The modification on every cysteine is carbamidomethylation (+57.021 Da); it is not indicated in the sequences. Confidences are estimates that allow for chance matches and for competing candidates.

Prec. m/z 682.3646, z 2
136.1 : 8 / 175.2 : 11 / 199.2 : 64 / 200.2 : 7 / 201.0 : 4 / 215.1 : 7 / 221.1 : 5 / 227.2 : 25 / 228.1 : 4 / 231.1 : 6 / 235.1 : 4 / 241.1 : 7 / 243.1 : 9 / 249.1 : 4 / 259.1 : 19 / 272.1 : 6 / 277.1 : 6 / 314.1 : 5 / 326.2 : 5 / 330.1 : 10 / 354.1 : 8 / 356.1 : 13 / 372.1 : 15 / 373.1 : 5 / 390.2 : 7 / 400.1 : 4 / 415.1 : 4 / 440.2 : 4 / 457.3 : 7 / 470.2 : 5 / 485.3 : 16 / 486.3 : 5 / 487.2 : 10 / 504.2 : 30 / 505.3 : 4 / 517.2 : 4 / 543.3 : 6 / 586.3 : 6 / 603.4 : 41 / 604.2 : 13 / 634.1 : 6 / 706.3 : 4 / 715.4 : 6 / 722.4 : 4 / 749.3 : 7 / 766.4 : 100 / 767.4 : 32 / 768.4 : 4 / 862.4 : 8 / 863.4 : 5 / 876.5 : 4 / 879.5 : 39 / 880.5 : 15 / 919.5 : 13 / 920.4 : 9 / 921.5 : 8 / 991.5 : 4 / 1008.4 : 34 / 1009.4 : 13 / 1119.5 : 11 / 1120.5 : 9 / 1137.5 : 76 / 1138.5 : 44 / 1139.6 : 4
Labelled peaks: 136.1 immonium Y; 175.2 y1; 199.2 a2; 227.2 b2; 272.1 y2-NH3; 356.1 b3; 372.1 y3-H2O; 390.2 y3; 440.2 y7++; 457.3 a4; 485.3 b4; 487.2 y4-NH3; 504.2 y4; 505.3 y4 M+1; 586.3 y5-NH3; 603.4 y5; 604.2 y5 M+1; 749.3 y6-NH3; 766.4 y6; 767.4 y6 M+1; 862.4 y7-NH3; 863.4 y7-NH3 M+1; 879.5 y7; 880.5 y7 M+1; 991.5 y8-NH3; 1008.4 y8; 1009.4 y8 M+1; 1119.5 y9-H2O; 1137.5 y9; 1138.5 y9 M+1
Peptide candidates:
  LIEEIYVNTNR, 0.99
Calculated monoisotopic mass: 1362.7143 Da; Error: +0.2 ppm; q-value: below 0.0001; Protein: Tetratricopeptide TPR_2 (Tery_3239, Q10ZH0); Position in protein: 858-868; Neutral mass: 1362.715 Da; Stretches of unproven order: T9-N10

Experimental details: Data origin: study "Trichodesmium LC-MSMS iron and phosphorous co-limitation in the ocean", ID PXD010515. The material is from Trichodesmium erythraeum IMS101. Experimental condition: strain: IMS101. Protease for the digest: trypsin. Run on Orbitrap Fusion. Fragments were measured at unit resolution, so match them within 0.5 m/z.